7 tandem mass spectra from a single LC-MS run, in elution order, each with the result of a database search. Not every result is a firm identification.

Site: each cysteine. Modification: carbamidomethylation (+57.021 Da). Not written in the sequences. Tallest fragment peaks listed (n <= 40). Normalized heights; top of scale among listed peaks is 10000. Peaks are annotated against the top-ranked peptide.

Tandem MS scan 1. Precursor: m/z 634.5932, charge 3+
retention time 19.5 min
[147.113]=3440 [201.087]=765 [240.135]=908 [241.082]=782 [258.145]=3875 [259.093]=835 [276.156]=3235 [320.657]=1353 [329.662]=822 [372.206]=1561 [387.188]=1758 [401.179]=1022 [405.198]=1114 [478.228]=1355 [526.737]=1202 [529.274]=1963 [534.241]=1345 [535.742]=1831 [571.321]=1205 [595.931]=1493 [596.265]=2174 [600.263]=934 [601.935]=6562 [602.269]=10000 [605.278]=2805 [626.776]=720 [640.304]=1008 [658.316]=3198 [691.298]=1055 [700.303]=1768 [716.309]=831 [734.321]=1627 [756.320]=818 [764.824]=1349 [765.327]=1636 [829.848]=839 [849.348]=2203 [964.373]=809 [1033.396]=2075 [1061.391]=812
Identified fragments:
- 147.113: y1
- 201.087: int EA
- 241.082: int EE-H2O
- 258.145: y2-H2O
- 259.093: int EE
- 276.156: y2
- 320.657: b5-H2O^2
- 329.662: b5^2
- 387.188: y3-H2O
- 401.179: b3
- 405.198: y3
- 478.228: b8-H3PO4^2
- 529.274: b4
- 534.241: y4
- 535.742: b9-H3PO4^2
- 600.263: b10-H3PO4^2
- 601.935: parent-H3PO4^3
- 602.269: parent-H3PO4^3+i
- 605.278: y5
- 640.304: b5-H2O
- 658.316: b5
- 700.303: b12-H3PO4^2
- 716.309: y6-H2O
- 734.321: y6
- 764.824: b13-H3PO4^2
- 765.327: b13-H3PO4^2+i
- 849.348: y7
- 964.373: y8
- 1033.396: y9-H3PO4
Likeliest peptide: ERDKEIS(+79.97)DDEAEEEK
Posterior probability: 0.98
Lower-ranked matches: none found
Calculated monoisotopic mass: 1900.7575 Da | Matched intensity: 83% | Order not fixed by the main ion series: E1-D3, I6-S7

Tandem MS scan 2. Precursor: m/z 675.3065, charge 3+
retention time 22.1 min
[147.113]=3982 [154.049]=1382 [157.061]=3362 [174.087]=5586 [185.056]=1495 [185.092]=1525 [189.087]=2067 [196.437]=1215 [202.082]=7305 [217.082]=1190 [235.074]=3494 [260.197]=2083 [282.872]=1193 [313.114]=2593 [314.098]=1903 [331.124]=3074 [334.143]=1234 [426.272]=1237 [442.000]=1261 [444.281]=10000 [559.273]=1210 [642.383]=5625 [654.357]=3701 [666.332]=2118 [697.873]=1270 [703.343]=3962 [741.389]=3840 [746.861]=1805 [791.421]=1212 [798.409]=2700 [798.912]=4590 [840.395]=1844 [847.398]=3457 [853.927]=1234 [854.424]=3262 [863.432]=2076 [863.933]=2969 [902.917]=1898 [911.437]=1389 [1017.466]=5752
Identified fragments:
- 147.113: y1
- 174.087: a2
- 185.056: b2-NH3
- 185.092: int SP
- 189.087: int SE-CO
- 202.082: b2
- 217.082: int SE
- 260.197: y2
- 313.114: b3-H2O
- 314.098: b3-NH3
- 331.124: b3
- 426.272: y4-H2O
- 444.281: y4
- 642.383: y6
- 654.357: y13-H3PO4^2
- 697.873: y14-H3PO4^2
- 703.343: y13^2
- 741.389: y15-H3PO4^2
- 746.861: y14^2
- 798.409: y16-H3PO4^2
- 798.912: y16-H3PO4^2+i
- 847.398: y16^2
- 902.917: y17-H2O^2
Likeliest peptide: NSENSSPANRSAS(+79.97)PTPSIK
Posterior probability: 0.90
Lower-ranked matches: NSENSSPANRS(+79.97)ASPTPSIK (confidence 0.10)
The fragments leave the site open.
Calculated monoisotopic mass: 2022.9008 Da | Matched intensity: 68% | Protein's organism: Sparus aurata | Order not fixed by the main ion series: N1-S2, N4-S5, P7-S13, P14-T15, P16-S17

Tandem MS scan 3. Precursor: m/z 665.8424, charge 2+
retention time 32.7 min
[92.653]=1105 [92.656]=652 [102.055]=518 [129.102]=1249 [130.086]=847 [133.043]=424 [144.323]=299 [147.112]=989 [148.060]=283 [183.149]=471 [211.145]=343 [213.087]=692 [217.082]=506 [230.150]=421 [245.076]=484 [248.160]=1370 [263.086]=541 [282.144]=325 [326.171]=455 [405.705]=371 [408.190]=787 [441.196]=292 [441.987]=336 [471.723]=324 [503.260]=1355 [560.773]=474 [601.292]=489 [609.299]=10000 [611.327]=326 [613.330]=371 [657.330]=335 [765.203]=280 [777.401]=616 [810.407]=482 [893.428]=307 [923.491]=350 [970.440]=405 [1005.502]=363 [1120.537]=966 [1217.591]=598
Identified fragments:
- 129.102: y1-H2O
- 130.086: y1-NH3
- 133.043: imm(C(cam))
- 147.112: y1
- 183.149: a2
- 211.145: b2
- 213.087: int PD
- 230.150: y2-H2O
- 248.160: y2
- 326.171: b3
- 408.190: y3
- 441.196: int PDLD
- 503.260: y8^2
- 560.773: y9^2
- 609.299: y10^2
- 657.330: parent-NH3^2
- 777.401: y6
- 923.491: b8
- 1120.537: y9
- 1217.591: y10
Likeliest peptide: IPDLDRNVCTK
Posterior probability: 0.99
Lower-ranked matches: none found
Calculated monoisotopic mass: 1329.6711 Da | Matched intensity: 72% | Order not fixed by the main ion series: L4-D5, R6-V8

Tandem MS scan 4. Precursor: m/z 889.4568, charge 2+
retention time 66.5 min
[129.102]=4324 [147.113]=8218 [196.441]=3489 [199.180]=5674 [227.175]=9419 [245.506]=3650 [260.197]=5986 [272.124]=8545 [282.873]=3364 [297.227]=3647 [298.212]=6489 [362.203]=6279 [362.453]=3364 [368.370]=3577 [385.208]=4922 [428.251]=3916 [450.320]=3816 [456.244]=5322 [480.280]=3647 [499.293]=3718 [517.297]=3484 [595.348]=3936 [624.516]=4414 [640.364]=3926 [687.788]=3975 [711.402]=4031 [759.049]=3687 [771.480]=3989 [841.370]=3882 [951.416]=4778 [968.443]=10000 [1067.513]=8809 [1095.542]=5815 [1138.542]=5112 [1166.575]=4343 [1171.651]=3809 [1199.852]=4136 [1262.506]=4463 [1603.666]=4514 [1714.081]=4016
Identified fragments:
- 129.102: y1-H2O
- 147.113: y1
- 199.180: a2
- 227.175: b2
- 272.124: int AAE
- 298.212: b3
- 362.203: y4
- 385.208: int LAAE
- 480.280: b5-H2O
- 640.364: b7
- 711.402: b8
- 951.416: y9-NH3
- 968.443: y9
- 1067.513: y10
- 1138.542: y11
Likeliest peptide: LLAAEAAAVGYNDR(+0.98)SAGK
Posterior probability: 0.90
Lower-ranked matches: none found
Calculated monoisotopic mass: 1776.9006 Da | Matched intensity: 48% | Protein's organism: Sparus aurata | Order not fixed by the main ion series: A4-A7, G10-R14, S15-G17

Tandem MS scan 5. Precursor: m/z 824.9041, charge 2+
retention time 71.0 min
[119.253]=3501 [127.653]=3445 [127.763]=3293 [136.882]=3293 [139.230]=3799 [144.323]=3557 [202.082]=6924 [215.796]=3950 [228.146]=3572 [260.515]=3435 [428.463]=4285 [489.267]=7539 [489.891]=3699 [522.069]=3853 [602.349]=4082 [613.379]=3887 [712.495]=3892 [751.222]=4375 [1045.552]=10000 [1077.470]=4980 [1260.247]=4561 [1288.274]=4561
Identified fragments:
- 202.082: b2
- 489.267: y4
- 602.349: y5
- 1045.552: y9
Likeliest peptide: SNDSSLTEVNLN(+0.98)NIK
Posterior probability: 0.40
Lower-ranked matches: SNDSSLTEVNLNN(+0.98)IK (confidence 0.40)
The fragments leave the site open.

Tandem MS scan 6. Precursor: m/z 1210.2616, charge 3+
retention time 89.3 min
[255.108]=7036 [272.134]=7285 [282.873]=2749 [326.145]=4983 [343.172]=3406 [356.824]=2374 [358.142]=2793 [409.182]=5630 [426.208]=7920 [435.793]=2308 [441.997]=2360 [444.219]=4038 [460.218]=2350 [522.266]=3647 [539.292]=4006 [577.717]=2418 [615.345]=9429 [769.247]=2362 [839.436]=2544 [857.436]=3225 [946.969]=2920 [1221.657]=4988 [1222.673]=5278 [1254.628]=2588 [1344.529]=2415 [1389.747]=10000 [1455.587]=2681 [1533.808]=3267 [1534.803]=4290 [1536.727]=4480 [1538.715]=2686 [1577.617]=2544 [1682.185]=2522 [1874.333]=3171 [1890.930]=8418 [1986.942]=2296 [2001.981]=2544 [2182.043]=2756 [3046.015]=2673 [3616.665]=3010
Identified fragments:
- 255.108: b2-NH3
- 272.134: b2
- 326.145: b3-NH3
- 343.172: b3
- 358.142: int PEM
- 426.208: b4-H2O
- 444.219: b4
- 460.218: int PQYA
- 539.292: b5-H2O
- 615.345: y6
- 839.436: y8
- 1221.657: y12
- 1389.747: y14
- 1533.808: y16
- 1534.803: y16+i
- 1536.727: y30^2
- 1890.930: y19
- 2001.981: y20-NH3
- 2182.043: y21
Likeliest peptide: NR(+0.98)ATLPQYASSASVYQPEMGSPAPAITSHPGVTNK
Posterior probability: 0.90
Lower-ranked matches: none found
Calculated monoisotopic mass: 3627.7628 Da | Matched intensity: 61% | Protein's organism: Sparus aurata | Order not fixed by the main ion series: N1-R2, P6-V14, Y15-Q16, P17-M19, G20-S21, P22-A23, P24-T27, S28-H29, P30-K35

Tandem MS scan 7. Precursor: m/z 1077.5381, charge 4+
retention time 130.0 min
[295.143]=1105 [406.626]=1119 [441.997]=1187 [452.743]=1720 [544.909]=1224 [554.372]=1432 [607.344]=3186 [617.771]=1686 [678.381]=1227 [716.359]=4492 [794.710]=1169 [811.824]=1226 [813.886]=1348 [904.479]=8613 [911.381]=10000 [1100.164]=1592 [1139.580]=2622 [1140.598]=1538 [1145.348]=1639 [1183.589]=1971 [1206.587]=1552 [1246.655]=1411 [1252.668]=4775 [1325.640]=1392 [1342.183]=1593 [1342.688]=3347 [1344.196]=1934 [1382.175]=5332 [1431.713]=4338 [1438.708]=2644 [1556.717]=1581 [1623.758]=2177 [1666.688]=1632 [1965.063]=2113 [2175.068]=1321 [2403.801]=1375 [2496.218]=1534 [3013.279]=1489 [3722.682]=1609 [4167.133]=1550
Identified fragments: no assignments
Likeliest peptide: none found

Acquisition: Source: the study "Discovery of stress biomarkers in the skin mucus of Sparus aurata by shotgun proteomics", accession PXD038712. Derived from Sparus aurata. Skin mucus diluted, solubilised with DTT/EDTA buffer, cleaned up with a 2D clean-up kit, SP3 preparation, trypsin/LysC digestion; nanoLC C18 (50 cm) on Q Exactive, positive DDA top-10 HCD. The sample: material: skin mucus; treatment: hypoxia. Cleaved with trypsin. The mass spectrometer was Q Exactive.